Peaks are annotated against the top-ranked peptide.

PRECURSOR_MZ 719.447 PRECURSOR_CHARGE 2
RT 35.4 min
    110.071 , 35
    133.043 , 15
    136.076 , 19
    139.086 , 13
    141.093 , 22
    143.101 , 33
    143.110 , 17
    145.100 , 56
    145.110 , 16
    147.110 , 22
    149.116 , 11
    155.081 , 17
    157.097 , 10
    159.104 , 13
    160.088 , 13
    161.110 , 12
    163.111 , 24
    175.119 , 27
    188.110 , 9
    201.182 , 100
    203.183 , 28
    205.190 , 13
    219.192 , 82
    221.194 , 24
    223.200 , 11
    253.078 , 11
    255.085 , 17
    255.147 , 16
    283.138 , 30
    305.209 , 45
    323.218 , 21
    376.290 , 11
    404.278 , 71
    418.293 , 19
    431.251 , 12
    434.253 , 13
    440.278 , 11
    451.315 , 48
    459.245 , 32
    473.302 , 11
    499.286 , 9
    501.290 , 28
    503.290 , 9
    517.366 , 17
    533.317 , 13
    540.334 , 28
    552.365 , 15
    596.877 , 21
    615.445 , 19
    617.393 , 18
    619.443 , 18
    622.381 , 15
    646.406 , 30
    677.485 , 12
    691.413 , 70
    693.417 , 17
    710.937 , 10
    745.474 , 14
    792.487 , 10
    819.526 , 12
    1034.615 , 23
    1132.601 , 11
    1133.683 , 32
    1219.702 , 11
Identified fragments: 451.315 y1 +K(itraq8) | 622.381 y3 +GN | 693.417 y4 +A | 792.487 y5 +V | 1034.615 y7 +LE | 404.278 b1 +(itraq8)-V | 517.366 b2 +L | 646.406 b3 +E | 745.474 b4 +V | 376.290 a1 | 710.937 prec-NH3²⁺
Peptide: (itraq8)-VLEVAGNK(itraq8)
Confidence: near certain
Modifications: an iTRAQ 8-plex tag on the N-terminus and an iTRAQ 8-plex tag on K8; Elemental formula: C50[13C]14H112N16[15N]2O18; Monoisotopic mass: 1436.8812 Da; Intensity explained: 18%; Bond coverage: 6 of 7; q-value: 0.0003; Protein match: Alpha-1,3-glucosyltransferase (C7M84_022051, A0A423U7T2); Location: 278-285; Precursor neutral mass: 1436.879 Da

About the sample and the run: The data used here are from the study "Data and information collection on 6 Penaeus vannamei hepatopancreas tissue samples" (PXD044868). Sample species: Penaeus vannamei. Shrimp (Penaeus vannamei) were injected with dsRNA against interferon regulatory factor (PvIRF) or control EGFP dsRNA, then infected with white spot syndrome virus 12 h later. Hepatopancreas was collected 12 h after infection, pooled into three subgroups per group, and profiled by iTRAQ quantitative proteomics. The sample: material: hepatopancreas; treatment: white spot syndrome virus infection; time: 12 h post infection. The enzyme used for digestion was trypsin. The spectra were recorded on Q Exactive HF.